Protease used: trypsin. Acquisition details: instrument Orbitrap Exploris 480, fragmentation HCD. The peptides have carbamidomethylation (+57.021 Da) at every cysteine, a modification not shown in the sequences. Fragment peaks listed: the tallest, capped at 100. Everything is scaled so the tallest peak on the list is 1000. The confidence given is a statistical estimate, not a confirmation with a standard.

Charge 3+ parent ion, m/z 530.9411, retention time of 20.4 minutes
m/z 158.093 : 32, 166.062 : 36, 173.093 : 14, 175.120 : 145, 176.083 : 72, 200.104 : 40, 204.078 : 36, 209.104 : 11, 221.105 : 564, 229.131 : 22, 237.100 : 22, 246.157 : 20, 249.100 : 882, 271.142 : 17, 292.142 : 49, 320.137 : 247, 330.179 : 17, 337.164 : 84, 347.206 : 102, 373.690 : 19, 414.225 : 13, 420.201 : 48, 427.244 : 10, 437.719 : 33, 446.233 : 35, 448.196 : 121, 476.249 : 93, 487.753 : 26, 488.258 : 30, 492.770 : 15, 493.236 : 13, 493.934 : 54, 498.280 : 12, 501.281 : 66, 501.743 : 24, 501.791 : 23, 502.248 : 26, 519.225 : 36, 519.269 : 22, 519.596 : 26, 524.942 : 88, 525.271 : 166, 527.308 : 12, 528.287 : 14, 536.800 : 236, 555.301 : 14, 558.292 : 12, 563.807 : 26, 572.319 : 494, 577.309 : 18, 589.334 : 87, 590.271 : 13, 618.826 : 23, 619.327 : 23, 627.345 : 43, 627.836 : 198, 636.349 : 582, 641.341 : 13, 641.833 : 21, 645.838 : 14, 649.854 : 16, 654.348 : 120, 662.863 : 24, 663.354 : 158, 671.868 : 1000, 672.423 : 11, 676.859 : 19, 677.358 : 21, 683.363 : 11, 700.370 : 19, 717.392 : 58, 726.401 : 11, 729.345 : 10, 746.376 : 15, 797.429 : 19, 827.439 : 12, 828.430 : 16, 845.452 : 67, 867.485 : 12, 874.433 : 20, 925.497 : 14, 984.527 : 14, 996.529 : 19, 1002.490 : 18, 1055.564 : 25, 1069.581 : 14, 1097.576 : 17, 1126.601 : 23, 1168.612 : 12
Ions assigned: 175.120 y1 +R, 246.157 y2 +A, 347.206 y3 +T, 476.249 y4 +E, 589.334 y5 +L, 717.392 y6 +Q, 845.452 y7 +Q, 501.281 y8++ +R, 536.800 y9++ +A, 572.319 y10++ +A, 636.349 y11++ +Q, 671.868 y12++ +A, 493.934 y13+++ +H, 249.100 b2 +[-17.0265]-QH, 320.137 b3 +A, 448.196 b4 +Q, 590.271 b6 +AA, 746.376 b7 +R, 373.690 b7++, 874.433 b8 +Q, 437.719 b8++, 1002.490 b9 +Q, 558.292 b10++ +L, 158.093 y1-NH3, 229.131 y2-NH3, 330.179 y3-NH3, 700.370 y6-NH3, 827.439 y7-H2O, 828.430 y7-NH3, 414.225 y7-H2O++, 984.527 y8-NH3, 492.770 y8-NH3++, 1055.564 y9-NH3, 528.287 y9-NH3++, 1126.601 y10-NH3, 563.807 y10-NH3++, 627.345 y11-H2O++, 627.836 y11-NH3++, 662.863 y12-H2O++, 663.354 y12-NH3++, 729.345 b7-NH3, 493.236 b9-NH3++, 1097.576 b10-H2O, 221.105 a2, 292.142 a3, 420.201 a4, 524.942 parent-H2O+++, 525.271 parent-NH3+++, 173.093 internal TA, 200.104 internal AQ, 209.104 internal HA, 271.142 internal AQA, 337.164 internal HAQ, 427.244 internal QAAR
Candidate: [-17.0265]-QHAQAARQQLETAR
Confidence in the match: 99%
Chemical formula: C65H107N25O22; Explained intensity: 88%; Bonds covered: 13 of 13